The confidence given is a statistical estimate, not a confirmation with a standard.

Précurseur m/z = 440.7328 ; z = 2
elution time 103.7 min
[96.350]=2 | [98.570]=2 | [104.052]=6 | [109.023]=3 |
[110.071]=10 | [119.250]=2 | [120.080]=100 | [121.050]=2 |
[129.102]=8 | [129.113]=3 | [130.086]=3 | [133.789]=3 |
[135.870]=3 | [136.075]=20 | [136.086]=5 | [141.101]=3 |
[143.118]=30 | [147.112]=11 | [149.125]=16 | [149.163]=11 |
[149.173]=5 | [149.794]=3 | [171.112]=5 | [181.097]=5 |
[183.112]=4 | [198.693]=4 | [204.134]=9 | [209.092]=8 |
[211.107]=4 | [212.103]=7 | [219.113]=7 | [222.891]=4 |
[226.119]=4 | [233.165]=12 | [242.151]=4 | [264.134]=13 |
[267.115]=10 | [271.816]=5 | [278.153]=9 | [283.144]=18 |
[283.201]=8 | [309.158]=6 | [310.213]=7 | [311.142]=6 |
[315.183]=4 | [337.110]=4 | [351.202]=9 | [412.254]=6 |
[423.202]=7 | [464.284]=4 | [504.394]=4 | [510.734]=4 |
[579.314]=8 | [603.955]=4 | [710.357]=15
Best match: GLMDIFGK
ID confidence: firm, 99%
Modified residues: none | Calculated monoisotopic mass: 879.4524 Da | Matched intensity: 44% | Protein's organism: Homo sapiens
Assignments:
104.052 → imm. M
120.080 → imm. F
129.102 → y1-H2O
130.086 → y1-NH3
143.118 → a2
147.112 → y1
171.112 → b2
204.134 → y2
351.202 → y3
464.284 → y4
579.314 → y5
710.357 → y6

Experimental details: Sample: Homo sapiens. Digestion: trypsin. Acquired on Orbitrap Fusion Lumos.